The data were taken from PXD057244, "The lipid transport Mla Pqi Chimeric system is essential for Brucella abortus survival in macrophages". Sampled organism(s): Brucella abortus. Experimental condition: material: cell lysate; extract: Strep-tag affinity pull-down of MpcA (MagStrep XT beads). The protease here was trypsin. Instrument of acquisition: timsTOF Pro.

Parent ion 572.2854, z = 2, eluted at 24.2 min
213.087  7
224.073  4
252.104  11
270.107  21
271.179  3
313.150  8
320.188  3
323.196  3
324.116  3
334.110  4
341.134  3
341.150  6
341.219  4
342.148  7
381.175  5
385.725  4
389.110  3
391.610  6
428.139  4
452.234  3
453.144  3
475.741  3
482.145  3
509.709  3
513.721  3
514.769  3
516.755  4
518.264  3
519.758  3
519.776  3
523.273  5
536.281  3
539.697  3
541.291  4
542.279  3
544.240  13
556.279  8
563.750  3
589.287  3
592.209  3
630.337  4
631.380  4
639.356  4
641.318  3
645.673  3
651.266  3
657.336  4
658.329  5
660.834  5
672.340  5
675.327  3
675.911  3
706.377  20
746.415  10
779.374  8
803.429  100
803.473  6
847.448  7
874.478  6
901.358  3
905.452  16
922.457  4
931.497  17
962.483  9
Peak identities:
  706.377 y6
  803.429 y7
  874.478 y8
  931.497 y9
  514.769 y10²⁺
  213.087 b2
  270.107 b3
  341.150 b4
  313.150 a4
  381.175 internal PPAD
  544.240 internal PPADY
Top candidate: DPGAPPADYIK (very high, 99%)
Chemical formula: C52H78N12O17
Calculated mass: 1142.5608 Da
Cleavages seen: 5 of 10
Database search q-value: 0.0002
Protein match: IdhA, myo-inositol 2-dehydrogenase (idhA, Q578J6)
Protein positions: 152-162
Taxon: Brucella abortus
Neutral mass: 1142.556 Da
Order not shown by the fragments: P6-K11